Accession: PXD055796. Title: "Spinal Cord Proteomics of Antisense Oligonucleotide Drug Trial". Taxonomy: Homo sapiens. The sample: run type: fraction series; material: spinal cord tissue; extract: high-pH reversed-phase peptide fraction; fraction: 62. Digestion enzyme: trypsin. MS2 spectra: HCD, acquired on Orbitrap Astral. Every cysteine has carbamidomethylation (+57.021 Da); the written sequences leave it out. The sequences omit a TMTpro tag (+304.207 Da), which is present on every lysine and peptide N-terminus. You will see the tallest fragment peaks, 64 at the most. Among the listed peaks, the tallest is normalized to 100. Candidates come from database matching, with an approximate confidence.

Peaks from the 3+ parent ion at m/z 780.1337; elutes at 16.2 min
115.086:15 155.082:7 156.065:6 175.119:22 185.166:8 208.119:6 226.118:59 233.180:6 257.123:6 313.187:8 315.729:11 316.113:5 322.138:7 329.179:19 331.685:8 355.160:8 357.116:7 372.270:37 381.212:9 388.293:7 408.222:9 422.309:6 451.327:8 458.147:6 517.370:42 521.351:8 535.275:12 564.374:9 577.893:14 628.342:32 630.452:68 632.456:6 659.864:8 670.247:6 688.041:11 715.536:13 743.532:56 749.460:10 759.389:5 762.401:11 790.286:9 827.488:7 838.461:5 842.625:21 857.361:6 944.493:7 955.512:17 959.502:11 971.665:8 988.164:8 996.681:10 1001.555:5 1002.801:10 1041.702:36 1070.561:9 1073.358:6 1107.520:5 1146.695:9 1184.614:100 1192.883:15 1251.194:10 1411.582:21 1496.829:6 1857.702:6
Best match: VLLLVQALPQISMPQEVR
Confidence in the match: almost certain
Mods: only the fixed ones
Monoisotopic mass: 2337.3779 Da
Backbone bonds with an ion: 9 of 17
Taxon: Homo sapiens
What each peak is:
ion	m/z
y1+	175.12
internal PQ	226.12
internal QAL	313.19
internal PQE	355.16
b2+	517.37
y9-H2O++	535.28
y5+	628.34
b3+	630.45
b4+	743.53
y6+	759.39
y8+	959.50
b7+	1041.70
y10+	1184.61